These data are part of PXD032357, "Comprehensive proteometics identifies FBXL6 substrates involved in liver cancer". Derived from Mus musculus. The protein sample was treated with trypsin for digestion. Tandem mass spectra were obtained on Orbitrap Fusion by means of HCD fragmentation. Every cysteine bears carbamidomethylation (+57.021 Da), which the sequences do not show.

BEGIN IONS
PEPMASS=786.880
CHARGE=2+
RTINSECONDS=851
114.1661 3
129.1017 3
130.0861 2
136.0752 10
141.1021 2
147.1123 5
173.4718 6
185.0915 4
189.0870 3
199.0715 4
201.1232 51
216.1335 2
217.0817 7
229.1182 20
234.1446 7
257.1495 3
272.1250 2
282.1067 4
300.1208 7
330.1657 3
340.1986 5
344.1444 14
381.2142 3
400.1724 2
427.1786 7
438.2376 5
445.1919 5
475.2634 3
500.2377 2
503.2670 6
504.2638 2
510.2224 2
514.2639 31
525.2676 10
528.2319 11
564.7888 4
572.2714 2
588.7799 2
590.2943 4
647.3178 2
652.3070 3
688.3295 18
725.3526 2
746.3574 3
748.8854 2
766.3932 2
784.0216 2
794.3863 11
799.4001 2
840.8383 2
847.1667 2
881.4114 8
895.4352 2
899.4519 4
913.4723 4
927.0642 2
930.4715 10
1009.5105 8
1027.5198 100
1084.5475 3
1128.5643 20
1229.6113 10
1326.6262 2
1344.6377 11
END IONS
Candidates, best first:
#1 DIDTTPK(gg)YSGFSK: 0.99
Chemical formula: C69H105N17O25
Theoretical neutral mass: 1571.7468 Da
Backbone bonds with an ion: 11 of 12
Protein's organism: Mus musculus
Measured neutral mass: 1571.745 Da
Peaks accounted for: y8 (1027.5198), a2 (201.1232), y8^2 (514.2639), y9 (1128.5643), b2 (229.1182), y6 (688.3295), b3 (344.1444), y11 (1344.6377), internal PK(gg)YSGF (794.3863), b5-H2O (528.2319), y5 (525.2676), y7 (930.4715), imm Y (136.0752), y10 (1229.6113), y8-H2O (1009.5105), b4-H2O (427.1786), internal DT (217.0817), y2 (234.1446), b4 (445.1919), y1 (147.1123), internal PK(gg) (340.1986), y4 (438.2376), y9^2 (564.7888), internal DT-H2O (199.0715), internal PK(gg)YS (590.2943), y1-H2O (129.1017), internal DT-CO (189.0870), internal IDT (330.1657), y3 (381.2142), y1-NH3 (130.0861), y2-H2O (216.1335), y11-H2O (1326.6262), internal PK(gg)YSG (647.3178)